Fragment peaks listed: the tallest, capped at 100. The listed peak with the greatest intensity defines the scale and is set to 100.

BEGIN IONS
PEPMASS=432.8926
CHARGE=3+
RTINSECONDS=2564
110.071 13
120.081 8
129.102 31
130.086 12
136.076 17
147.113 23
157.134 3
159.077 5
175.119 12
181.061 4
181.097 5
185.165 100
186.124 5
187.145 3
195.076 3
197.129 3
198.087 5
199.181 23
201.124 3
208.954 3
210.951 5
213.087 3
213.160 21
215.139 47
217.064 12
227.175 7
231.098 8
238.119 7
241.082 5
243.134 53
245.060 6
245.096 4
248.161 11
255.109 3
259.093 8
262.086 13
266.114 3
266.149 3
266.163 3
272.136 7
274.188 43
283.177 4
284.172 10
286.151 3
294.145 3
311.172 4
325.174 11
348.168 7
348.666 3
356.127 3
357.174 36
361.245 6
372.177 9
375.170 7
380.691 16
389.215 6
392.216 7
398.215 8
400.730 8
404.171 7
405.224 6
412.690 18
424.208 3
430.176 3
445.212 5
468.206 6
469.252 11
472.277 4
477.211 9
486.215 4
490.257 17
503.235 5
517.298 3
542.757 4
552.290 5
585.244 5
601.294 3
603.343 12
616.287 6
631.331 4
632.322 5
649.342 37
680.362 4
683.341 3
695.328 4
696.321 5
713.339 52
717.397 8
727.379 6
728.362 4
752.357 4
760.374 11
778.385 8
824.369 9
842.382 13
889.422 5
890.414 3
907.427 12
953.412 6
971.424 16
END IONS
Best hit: VIIEEPM[+15.9949]ANHK
Posterior probability: 0.99
Could also be: none
Elemental formula: C56H93N15O18S
Calculated mass: 1295.6544 Da
Precursor error: +1.2 ppm
Fragment annotation:
m/z 110.071: imm H
m/z 129.102: y1-H2O
m/z 130.086: y1-NH3
m/z 147.113: y1
m/z 185.165: a2
m/z 213.160: b2
m/z 266.163: y2-H2O
m/z 284.172: y2
m/z 325.174: y6-CH4SO 2+
m/z 357.174: y6 2+
m/z 372.177: internal IEE
m/z 398.215: y3
m/z 412.690: y7-H2O 2+
m/z 430.176: internal PM[+15.9949]AN
m/z 469.252: y4
m/z 477.211: y8-H2O 2+
m/z 486.215: y8 2+
m/z 542.757: y9 2+
m/z 552.290: y5-CH4SO
m/z 616.287: y5
m/z 649.342: y6-CH4SO
m/z 713.339: y6
m/z 778.385: y7-CH4SO
m/z 824.369: y7-H2O
m/z 842.382: y7
m/z 907.427: y8-CH4SO
m/z 953.412: y8-H2O
m/z 971.424: y8

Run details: The sample was digested using trypsin. Peptides were fragmented with HCD and the spectra were recorded on Orbitrap Exploris 480.